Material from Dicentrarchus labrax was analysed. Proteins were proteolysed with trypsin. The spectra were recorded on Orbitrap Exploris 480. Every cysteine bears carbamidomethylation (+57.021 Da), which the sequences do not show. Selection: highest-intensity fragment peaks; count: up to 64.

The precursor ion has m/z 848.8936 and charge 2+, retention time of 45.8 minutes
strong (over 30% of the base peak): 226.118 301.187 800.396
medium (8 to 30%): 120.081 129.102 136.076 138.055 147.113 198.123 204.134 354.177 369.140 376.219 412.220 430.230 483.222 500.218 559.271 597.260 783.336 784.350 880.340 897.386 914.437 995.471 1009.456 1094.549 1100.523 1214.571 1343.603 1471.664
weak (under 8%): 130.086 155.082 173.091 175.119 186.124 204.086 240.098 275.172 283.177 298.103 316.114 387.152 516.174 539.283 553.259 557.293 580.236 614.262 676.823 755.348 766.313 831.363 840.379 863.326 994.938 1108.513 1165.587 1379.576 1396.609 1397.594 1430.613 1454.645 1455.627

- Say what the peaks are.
  129.102 = y1-18, 130.086 = y1-17, 147.113 = y1, 155.082 = int(PG), 186.124 = y2-18, 198.123 = a2, 204.134 = y2, 226.118 = b2, 283.177 = y3-18, 301.187 = y3, 354.177 = b3, 412.220 = y4-18, 430.230 = y4, 483.222 = b4, 500.218 = int(PCLE), 580.236 = b5-17, 597.260 = b5, 755.348 = a6, 766.313 = b6-17, 783.336 = b6, 800.396 = y7, 840.379 = prec-17^2+, 897.386 = b7, 914.437 = y8, 1100.523 = y9, 1214.571 = y10, 1343.603 = y11, 1379.576 = b11-17, 1454.645 = y12-17, 1471.664 = y12

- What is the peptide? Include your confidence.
  PQQENWNPCLEPGK (confidence 99%)

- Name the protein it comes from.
  Biotinidase (A0A8C4ELY3), residues 124 to 137.

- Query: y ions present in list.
  y1, y2, y3, y4, y7, y8, y9, y10, y11 and y12.

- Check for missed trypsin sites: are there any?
  Zero.